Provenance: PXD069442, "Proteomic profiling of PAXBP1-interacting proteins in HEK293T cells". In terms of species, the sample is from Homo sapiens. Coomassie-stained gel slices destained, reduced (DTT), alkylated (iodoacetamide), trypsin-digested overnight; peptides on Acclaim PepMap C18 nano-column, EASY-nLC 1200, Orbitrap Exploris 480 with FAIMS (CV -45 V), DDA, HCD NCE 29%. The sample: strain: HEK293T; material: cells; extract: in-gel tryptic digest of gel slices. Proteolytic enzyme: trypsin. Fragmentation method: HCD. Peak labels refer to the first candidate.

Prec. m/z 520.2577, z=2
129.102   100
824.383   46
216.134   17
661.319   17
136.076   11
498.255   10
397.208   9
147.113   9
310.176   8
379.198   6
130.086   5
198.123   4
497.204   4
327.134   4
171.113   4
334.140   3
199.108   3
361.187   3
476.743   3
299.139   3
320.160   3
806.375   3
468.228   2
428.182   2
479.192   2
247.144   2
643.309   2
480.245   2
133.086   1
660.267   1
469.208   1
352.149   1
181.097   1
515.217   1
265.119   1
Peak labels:
- y1-H2O, 129.102
- y1-NH3, 130.086
- imm. Y, 136.076
- y1, 147.113
- b2-H2O, 198.123
- b2-NH3, 199.108
- b2, 216.134
- int(YT), 265.119
- int(YY-CO), 299.139
- y2, 310.176
- int(YY), 327.134
- int(YTS-H2O), 334.140
- int(YTS), 352.149
- b3-H2O, 361.187
- b3, 379.198
- y3, 397.208
- int(YYT), 428.182
- y7-NH3++, 468.228
- y7++, 476.743
- y4-H2O, 480.245
- y4, 498.255
- int(YYTS), 515.217
- b5, 643.309
- y5, 661.319
- y6-H2O, 806.375
- y6, 824.383
Candidate: SKYYTSYK (99%)
Modified residues: none | Elemental formula: C49H70N10O15 | Monoisotopic mass: 1038.5022 Da | Bond coverage: 7 of 7 | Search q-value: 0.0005 | Neutral mass: 1038.501 Da